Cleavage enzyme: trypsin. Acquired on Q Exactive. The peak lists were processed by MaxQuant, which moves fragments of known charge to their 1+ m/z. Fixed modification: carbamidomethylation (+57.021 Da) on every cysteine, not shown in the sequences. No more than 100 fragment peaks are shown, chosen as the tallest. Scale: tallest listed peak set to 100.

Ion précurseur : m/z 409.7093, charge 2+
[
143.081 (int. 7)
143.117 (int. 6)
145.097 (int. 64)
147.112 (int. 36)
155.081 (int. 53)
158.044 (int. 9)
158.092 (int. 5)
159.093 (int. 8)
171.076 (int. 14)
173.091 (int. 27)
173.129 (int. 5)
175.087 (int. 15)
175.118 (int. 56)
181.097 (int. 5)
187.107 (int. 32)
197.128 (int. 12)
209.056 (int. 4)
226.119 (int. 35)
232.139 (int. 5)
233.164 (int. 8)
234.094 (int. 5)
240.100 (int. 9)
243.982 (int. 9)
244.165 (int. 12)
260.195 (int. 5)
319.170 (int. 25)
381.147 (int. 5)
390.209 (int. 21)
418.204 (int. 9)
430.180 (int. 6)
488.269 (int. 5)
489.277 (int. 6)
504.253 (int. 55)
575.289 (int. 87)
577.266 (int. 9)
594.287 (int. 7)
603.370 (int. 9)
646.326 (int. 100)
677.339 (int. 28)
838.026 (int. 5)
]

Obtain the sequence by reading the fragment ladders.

The neutral mass of the precursor (m/z 409.7093, 2+) is 817.404 Da.

The y series is read from the C-terminus and starts from water plus a proton (19.018):
y1 175.118: +156.100 = R
y2 232.139: +57.021 = G
y3 319.170: +87.031 = S
y4 390.209: +71.039 = A
y5 504.253: +114.044 = N
y6 575.289: +71.036 = A
y7 646.326: +71.037 = A
Going from the last y ion to the whole peptide (MH+): 172.09 = a mass that would fit A + T

Reading, N- to C-terminus: <172.09>AANASGR (unresolved stretches are given as masses).

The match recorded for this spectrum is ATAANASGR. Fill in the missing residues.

- AT: calculated 172.085, observed 172.09
Calculated mass 817.404 Da; observed 817.404 Da.

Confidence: 0.99
Explained peaks:
- 175.118: y1
- 232.139: y2
- 319.170: y3
- 390.209: y4
- 504.253: y5
- 575.289: y6
- 646.326: y7
- 173.091: b2
- 158.092: y1-NH3
- 155.081: b2-H2O
- 226.119: b3-H2O
- 145.097: a2
- 143.081: AA internal